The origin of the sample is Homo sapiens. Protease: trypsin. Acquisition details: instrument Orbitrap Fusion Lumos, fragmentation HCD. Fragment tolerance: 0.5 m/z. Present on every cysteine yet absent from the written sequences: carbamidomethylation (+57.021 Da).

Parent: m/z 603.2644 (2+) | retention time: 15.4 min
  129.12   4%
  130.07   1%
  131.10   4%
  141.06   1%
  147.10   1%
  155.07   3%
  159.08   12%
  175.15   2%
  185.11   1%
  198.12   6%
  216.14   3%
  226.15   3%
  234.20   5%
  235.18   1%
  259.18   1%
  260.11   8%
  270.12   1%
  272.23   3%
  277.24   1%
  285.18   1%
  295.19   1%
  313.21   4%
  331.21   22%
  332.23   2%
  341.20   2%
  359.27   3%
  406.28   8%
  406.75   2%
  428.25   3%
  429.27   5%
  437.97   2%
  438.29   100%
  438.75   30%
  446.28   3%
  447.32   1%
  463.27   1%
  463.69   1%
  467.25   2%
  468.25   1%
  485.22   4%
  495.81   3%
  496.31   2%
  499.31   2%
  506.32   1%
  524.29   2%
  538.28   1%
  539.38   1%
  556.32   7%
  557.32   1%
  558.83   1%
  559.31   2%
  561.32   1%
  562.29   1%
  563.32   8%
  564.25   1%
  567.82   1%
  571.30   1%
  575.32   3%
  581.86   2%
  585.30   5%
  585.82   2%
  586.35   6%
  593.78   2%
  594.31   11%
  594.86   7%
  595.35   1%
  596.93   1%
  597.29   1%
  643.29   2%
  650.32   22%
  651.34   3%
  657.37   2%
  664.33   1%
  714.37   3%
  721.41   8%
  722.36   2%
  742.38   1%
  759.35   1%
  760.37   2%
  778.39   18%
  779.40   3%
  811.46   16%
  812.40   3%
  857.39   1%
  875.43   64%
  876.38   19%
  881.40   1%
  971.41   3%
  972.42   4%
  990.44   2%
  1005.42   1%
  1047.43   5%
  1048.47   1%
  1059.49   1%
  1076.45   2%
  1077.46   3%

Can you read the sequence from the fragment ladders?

Given a precursor m/z of 603.2644 and a charge of 2+, the neutral mass equals 1204.514 Da.

y ladder (C-terminus first), start = water + proton (19.018):
y1 175.15: +156.13 = R
y2 272.23: +97.08 = P
y3 359.27: +87.04 = S
y5 563.32: +204.05 = a mass that would fit F + G, or G + M(+15.99)
y6 650.32: +87.00 = S
y7 721.41: +71.09 = A
y8 778.39: +56.98 = G
y9 875.43: +97.04 = P
y10 990.44: +115.01 = D
y11 1047.43: +56.99 = G
From the last y ion to the whole peptide (MH+): 158.09 = a mass that would fit A + S, or G + T

b ions, from the N-terminus, starting at a proton (1.007):
b2 159.08: +158.07 = a mass that would fit A + S, or G + T
b3 216.14: +57.06 = G
b4 331.21: +115.07 = D
b5 428.25: +97.04 = P
b6 485.22: +56.97 = G
b7 556.32: +71.10 = A

That gives [158.07]GDPGAS[204.05]SPR; these steps do not settle the rest.

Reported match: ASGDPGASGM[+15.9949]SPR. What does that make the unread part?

The gap of 158.07 is AS, calculated 158.069.
The gap of 204.05 is GM[+15.9949], calculated 204.057.
Calculated mass 1204.514 Da; observed 1204.514 Da.

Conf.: 99%
Fragment ions: a_2 at 131.10, b_2 at 159.08, y_1 at 175.15, b_3-H2O at 198.12, b_3 at 216.14, y_2 at 272.23, b_4-H2O at 313.21, b_4 at 331.21, y_3 at 359.27, b_5 at 428.25, y_9++ at 438.29, b_6 at 485.22, y_10++ at 495.81, b_7 at 556.32, b_7 isotope at 557.32, y_5 at 563.32, y_5 isotope at 564.25, precursor-H2O++ at 594.31, y_6 at 650.32, y_6 isotope at 651.34, y_7 at 721.41, y_7 isotope at 722.36, y_8 at 778.39, y_8 isotope at 779.40, y_9 at 875.43, y_9 isotope at 876.38, y_10-H2O at 972.42, y_10 at 990.44, y_11 at 1047.43, y_11 isotope at 1048.47